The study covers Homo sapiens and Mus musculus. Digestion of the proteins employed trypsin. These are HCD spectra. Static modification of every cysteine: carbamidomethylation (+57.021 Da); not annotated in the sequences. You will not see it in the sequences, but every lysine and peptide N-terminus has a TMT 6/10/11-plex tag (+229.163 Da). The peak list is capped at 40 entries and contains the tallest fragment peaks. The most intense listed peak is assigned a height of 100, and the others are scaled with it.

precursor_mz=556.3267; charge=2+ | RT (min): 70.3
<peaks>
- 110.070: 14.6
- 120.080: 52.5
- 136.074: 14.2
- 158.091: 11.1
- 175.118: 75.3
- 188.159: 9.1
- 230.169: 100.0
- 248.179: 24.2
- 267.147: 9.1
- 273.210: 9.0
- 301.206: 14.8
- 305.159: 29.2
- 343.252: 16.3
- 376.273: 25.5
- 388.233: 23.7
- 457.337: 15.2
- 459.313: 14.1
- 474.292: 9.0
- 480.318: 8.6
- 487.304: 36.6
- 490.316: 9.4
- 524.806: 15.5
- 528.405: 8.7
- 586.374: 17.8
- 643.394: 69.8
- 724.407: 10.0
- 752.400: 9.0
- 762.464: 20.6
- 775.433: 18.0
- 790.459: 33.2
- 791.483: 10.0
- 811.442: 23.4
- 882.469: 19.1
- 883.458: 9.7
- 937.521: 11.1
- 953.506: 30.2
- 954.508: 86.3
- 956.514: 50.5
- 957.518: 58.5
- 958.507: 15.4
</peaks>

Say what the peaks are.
[(175.118, "y1"), (724.407, "y6"), (811.442, "y7"), (301.206, "b1"), (388.233, "b2"), (487.304, "b3"), (586.374, "b4"), (643.394, "b5"), (790.459, "b6"), (937.521, "b7"), (158.091, "y1-NH3"), (305.159, "y2-NH3"), (273.210, "a1"), (459.313, "a3"), (762.464, "a6"), (120.080, "immonium F"), (230.169, "tag ion")]

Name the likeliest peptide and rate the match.
* ASVVGFFR 0.99